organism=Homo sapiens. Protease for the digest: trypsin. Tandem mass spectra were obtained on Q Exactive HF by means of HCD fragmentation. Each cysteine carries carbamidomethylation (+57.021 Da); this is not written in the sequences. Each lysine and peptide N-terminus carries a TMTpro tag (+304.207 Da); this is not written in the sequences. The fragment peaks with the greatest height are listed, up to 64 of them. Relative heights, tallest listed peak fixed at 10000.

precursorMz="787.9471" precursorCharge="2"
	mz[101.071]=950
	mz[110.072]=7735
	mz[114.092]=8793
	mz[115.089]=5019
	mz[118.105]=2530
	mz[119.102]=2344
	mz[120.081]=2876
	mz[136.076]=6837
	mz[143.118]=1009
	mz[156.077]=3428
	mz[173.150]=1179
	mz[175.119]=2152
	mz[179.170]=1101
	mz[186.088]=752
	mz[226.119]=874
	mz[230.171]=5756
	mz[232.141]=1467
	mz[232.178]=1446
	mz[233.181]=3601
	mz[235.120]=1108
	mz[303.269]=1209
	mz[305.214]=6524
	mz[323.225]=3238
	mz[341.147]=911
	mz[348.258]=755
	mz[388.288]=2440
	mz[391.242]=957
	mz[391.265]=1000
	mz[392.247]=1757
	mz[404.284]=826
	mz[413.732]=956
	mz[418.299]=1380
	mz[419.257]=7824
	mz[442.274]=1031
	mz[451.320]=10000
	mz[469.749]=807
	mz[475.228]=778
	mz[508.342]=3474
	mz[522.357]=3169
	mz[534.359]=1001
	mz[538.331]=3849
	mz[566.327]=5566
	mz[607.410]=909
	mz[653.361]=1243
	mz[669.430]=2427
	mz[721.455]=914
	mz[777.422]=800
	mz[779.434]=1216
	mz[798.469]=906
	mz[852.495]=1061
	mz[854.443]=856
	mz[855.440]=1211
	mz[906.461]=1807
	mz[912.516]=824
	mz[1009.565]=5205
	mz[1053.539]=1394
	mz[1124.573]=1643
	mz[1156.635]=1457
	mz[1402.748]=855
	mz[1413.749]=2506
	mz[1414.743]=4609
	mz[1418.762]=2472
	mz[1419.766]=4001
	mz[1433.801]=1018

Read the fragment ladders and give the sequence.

Converting the precursor at m/z 787.9471 (2+) to neutral mass gives 1573.880 Da.

With water plus a proton (19.018) as the starting point, the y ladder from the C-terminus reads:
y1 451.320: +432.302 = K(+304.21)
y2 522.357: +71.037 = A
y3 669.430: +147.073 = F
y4 798.469: +129.039 = E
y5 912.516: +114.047 = N
y6 1009.565: +97.049 = P
y7 1156.635: +147.070 = F
End of the y ladder to MH+: 418.25 = N with the terminal +304.21

The b ladder begins at 1.007 (a proton) and is read from the N-terminus:
b1 419.257: +418.250 = N with the terminal +304.21
b2 566.327: +147.070 = F
b4 777.422: +211.095 = possibly N + P (order not shown)
b5 906.461: +129.039 = E
b6 1053.539: +147.078 = F
b7 1124.573: +71.034 = A
The last b ion falls 432.30 short of MH+ minus water, which corresponds to K(+304.21)

Result: NFPNEFAK, 1573.875 Da (calculated).

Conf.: 99%
Marked peaks:
120.081,F immonium
305.214,intact tag
341.147,internal PNE
391.265,a(1)
419.257,b(1)
451.320,y(1)
522.357,y(2)
538.331,a(2)
566.327,b(2)
669.430,y(3)
777.422,b(4)
779.434,parent-NH3 2+
798.469,y(4)
906.461,b(5)
912.516,y(5)
1009.565,y(6)
1053.539,b(6)
1124.573,b(7)
1156.635,y(7)